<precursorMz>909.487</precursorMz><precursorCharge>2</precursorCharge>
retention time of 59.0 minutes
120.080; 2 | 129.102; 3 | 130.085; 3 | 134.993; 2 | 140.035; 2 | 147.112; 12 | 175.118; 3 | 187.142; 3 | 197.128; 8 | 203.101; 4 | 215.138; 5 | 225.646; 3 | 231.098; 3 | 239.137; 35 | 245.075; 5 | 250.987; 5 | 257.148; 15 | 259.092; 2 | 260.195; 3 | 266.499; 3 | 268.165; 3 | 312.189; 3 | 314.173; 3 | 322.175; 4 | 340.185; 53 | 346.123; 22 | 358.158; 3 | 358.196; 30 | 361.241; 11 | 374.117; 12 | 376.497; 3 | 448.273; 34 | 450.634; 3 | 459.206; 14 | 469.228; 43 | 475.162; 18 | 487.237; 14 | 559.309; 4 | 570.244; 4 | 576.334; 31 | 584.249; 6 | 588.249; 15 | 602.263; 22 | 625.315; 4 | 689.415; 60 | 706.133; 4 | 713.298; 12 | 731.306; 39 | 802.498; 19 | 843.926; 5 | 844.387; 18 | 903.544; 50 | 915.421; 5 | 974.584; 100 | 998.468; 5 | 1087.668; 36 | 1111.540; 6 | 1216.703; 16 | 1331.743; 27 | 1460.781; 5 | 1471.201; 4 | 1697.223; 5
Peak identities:
147.112  y1 +K
260.195  y2 +L
361.241  y3 +T
448.273  y4 +S
576.334  y5 +Q
689.415  y6 +L
802.498  y7 +I
903.544  y8 +T
974.584  y9 +A
1087.668  y10 +I
1216.703  y11 +E
1331.743  y12 +D
1460.781  y13 +E
257.148  b2 +(ac)-TL
358.196  b3 +T
487.237  b4 +E
602.263  b5 +D
731.306  b6 +E
844.387  b7 +I
915.421  b8 +A
129.102  y1-H2O
130.085  y1-NH3
559.309  y5-NH3
239.137  b2-H2O
340.185  b3-H2O
469.228  b4-H2O
584.249  b5-H2O
713.298  b6-H2O
998.468  b9-H2O
1111.540  b10-H2O
187.142  LT-CO internal
197.128  LT-H2O internal
203.101  TE-CO internal
215.138  LT internal
231.098  TE internal
245.075  ED internal
346.123  TED internal
358.158  DEI internal
374.117  EDE internal
459.206  LTED internal
475.162  TEDE internal
Possible peptides:
1. (ac)-TLTEDEIATILQSTLK | confident
Mods: acetylation on the N-terminus
Formula: C79H136N18O30
Monoisotopic mass: 1816.9670 Da
Share of listed intensity explained: 91%
Protein: Serine/threonine-protein kinase 4 (STK4, Q13043)
Location: 120-135

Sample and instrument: The biological material was derived from Homo sapiens. For digestion, trypsin was used. The data were collected using HCD fragmentation.